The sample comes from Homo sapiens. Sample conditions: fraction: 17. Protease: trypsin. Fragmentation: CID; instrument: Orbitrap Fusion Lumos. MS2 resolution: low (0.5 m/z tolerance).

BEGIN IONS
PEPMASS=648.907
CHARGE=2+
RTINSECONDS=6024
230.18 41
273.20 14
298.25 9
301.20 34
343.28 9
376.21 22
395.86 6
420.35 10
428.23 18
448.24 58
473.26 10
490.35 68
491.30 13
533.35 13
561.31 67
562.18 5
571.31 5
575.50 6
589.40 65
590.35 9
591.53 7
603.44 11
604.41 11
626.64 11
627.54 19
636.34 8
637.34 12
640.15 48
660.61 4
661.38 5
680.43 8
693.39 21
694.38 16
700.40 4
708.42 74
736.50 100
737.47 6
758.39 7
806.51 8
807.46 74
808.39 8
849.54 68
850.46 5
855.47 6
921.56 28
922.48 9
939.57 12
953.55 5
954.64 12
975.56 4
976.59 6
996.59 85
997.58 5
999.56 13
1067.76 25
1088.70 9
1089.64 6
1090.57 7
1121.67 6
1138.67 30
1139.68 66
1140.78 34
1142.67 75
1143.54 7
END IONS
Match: [TMT6plex]-AFLFVNK[TMT6plex]
Posterior probability: 99%
Calculated mass: 1295.8007 Da
Matched intensity: 62%
Backbone bonds with an ion: 6 of 6
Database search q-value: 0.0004
From protein: Spartin (SPART, Q8N0X7)
Protein positions: 23-29
Species: Homo sapiens
Precursor neutral mass: 1295.799 Da
Stretches of unproven order: none
Fragment ions: 273.20 a1+, 301.20 b1+, 376.21 y1+, 420.35 a2+, 448.24 b2+, 473.26 y2-NH3+, 490.35 y2+, 491.30 y2+ iso1, 533.35 a3+, 561.31 b3+, 562.18 b3+ iso1, 571.31 y3-H2O+, 589.40 y3+, 590.35 y3+ iso1, 640.15 prec-H2O++, 680.43 a4+, 708.42 b4+, 736.50 y4+, 737.47 y4+ iso1, 807.46 b5+, 808.39 b5+ iso1, 849.54 y5+, 850.46 y5+ iso1, 921.56 b6+, 922.48 b6+ iso1, 996.59 y6+, 997.58 y6+ iso1